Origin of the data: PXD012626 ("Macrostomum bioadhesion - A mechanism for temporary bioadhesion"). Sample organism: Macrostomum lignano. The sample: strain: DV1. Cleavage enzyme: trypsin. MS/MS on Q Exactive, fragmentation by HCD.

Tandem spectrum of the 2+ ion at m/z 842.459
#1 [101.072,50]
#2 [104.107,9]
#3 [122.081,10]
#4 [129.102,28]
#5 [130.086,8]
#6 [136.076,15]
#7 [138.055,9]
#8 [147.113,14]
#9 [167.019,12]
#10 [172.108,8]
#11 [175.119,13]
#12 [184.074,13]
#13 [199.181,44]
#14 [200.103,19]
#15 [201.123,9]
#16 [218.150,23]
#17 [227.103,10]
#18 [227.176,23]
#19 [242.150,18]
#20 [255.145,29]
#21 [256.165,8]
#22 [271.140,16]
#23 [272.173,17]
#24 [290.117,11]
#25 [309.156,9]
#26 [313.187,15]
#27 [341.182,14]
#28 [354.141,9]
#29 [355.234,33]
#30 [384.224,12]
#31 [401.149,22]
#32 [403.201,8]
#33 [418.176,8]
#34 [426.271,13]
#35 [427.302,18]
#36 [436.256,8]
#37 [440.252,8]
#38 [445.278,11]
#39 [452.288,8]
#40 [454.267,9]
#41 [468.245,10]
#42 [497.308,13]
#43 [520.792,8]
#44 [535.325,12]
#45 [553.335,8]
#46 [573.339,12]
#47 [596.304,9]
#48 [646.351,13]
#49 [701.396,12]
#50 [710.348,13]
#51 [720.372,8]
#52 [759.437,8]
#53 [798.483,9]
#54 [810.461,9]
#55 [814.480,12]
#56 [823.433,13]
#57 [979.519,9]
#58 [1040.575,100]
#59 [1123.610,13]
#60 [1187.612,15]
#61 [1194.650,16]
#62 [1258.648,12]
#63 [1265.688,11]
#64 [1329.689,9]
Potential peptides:
- LLQAAM[Oxidation]PELQQNIAK | 99%
Modified residues: oxidation on M6
Theoretical neutral mass: 1682.9025 Da
Bond coverage: 11 of 14
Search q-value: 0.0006
Neutral mass: 1682.903 Da
Order not shown by the fragments: P7-E8, N12-I13
Marked peaks: 1040.58 -> y9; 101.07 -> Imm-Q; 199.18 -> a2; 355.23 -> b3; 129.10 -> y1-H2O; 218.15 -> y2; 227.18 -> b2; 271.14 -> internal QAA; 1194.65 -> y11-CH4SO; 1187.61 -> y10; 313.19 -> internal LQA; 147.11 -> y1; 426.27 -> b4; 1123.61 -> y10-CH4SO; 710.35 -> internal PELQQN; 497.31 -> b5; 384.22 -> internal LQAA; 1258.65 -> y11; 701.40 -> y6; 814.48 -> y7; 573.34 -> y5; 445.28 -> y4; 1265.69 -> y12-CH4SO; 290.12 -> internal AAM[Oxidation]; 468.25 -> internal PELQ; 1329.69 -> y12; 201.12 -> y2-NH3; 810.46 -> parent-CH4SO 2+; 596.30 -> internal PELQQ; 520.79 -> y9 2+; 418.18 -> internal QAAM[Oxidation]; 720.37 -> y13-H2O 2+; 130.09 -> y1-NH3